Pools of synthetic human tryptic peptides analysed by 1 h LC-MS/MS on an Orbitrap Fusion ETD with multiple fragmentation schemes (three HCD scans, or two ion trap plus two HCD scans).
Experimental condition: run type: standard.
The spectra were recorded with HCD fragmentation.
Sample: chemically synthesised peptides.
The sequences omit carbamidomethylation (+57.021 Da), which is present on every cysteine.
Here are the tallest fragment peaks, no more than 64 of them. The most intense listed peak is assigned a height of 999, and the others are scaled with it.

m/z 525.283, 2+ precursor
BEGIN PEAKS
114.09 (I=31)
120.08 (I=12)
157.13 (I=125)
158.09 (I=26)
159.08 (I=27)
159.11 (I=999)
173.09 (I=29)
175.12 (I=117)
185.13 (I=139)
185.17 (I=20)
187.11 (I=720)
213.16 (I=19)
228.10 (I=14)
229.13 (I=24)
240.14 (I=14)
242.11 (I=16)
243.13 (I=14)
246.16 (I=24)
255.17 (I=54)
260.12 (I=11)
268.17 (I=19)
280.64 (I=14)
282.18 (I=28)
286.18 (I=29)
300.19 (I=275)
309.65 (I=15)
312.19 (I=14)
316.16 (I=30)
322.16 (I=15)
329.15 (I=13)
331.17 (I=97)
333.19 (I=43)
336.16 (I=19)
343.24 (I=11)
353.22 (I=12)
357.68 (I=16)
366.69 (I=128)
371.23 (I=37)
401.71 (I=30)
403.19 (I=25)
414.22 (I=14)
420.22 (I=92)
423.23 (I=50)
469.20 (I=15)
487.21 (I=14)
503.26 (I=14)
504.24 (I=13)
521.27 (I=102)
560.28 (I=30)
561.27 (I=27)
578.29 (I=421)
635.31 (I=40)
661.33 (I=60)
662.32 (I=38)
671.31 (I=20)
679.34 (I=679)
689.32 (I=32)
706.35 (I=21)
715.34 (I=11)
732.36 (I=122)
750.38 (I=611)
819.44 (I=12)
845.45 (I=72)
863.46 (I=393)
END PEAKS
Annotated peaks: 175.12 = y1 +R; 246.16 = y2 +A; 333.19 = y3 +S; 420.22 = y4 +S; 521.27 = y5 +T; 578.29 = y6 +G; 679.34 = y7 +T; 750.38 = y8 +A; 863.46 = y9 +L; 187.11 = b2 +SV; 300.19 = b3 +L; 371.23 = b4 +A; 158.09 = y1-NH3; 229.13 = y2-NH3; 316.16 = y3-NH3; 403.19 = y4-NH3; 503.26 = y5-H2O; 504.24 = y5-NH3; 560.28 = y6-H2O; 561.27 = y6-NH3; 280.64 = y6-H2O^2; 661.33 = y7-H2O; 331.17 = y7-H2O^2; 732.36 = y8-H2O; 366.69 = y8-H2O^2; 845.45 = y9-H2O; 423.23 = y9-H2O^2; 282.18 = b3-H2O; 353.22 = b4-H2O; 159.11 = a2; 343.24 = a4; 157.13 = internal LA-CO; 159.08 = internal TG; 173.09 = internal AT; 185.13 = internal LA; 185.17 = internal VL-CO; 213.16 = internal VL; 242.11 = internal TGT-H2O; 260.12 = internal TGT; 268.17 = internal LAT-H2O; 286.18 = internal LAT
Match: SVLATGTSSAR
How sure: firm, 99%
Modifications: none
Matched intensity: 92%
Bonds covered: 9 of 10
Neutral mass: 1048.551 Da